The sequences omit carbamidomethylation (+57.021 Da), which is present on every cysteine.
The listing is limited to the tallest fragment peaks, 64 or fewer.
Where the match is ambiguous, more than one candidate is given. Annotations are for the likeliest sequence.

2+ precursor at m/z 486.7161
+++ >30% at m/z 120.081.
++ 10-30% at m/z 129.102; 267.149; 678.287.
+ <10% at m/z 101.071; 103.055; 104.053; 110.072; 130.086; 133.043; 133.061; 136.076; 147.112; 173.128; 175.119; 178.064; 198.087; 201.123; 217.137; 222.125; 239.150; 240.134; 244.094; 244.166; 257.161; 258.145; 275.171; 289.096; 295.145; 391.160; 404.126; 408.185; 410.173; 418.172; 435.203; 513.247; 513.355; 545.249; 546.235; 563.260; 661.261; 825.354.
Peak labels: 147.112 (y1), 275.171 (y2), 435.203 (y3), 563.260 (y4), 678.287 (y5), 825.354 (y6), 295.145 (b2), 410.173 (b3), 129.102 (y1-H2O), 130.086 (y1-NH3), 257.161 (y2-H2O), 258.145 (y2-NH3), 418.172 (y3-NH3), 545.249 (y4-H2O), 546.235 (y4-NH3), 661.261 (y5-NH3), 267.149 (a2), 244.094 (int(DQ)), 289.096 (int(QC)), 391.160 (int(FDQ)), 404.126 (int(DQC)), 101.071 (immonium Q), 120.081 (immonium F), 133.043 (immonium C(cam))
Peptide: FFDQCQK
Conf.: 0.99
Alternatives: -
Modified residues: only the fixed ones
Chemical formula: C43H61N11O13S
Monoisotopic mass: 971.4171 Da
Cleavages seen: 6 of 6
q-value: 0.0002
Species: Salmo salar
Order taken from the database: none

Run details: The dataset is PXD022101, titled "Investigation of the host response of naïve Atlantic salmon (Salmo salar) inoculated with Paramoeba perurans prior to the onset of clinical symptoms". The sample under study is from Salmo salar. Recorded for this sample: material: blood serum. Enzyme used for proteolysis: trypsin. Fragmentation was carried out by HCD, with Q Exactive as the instrument.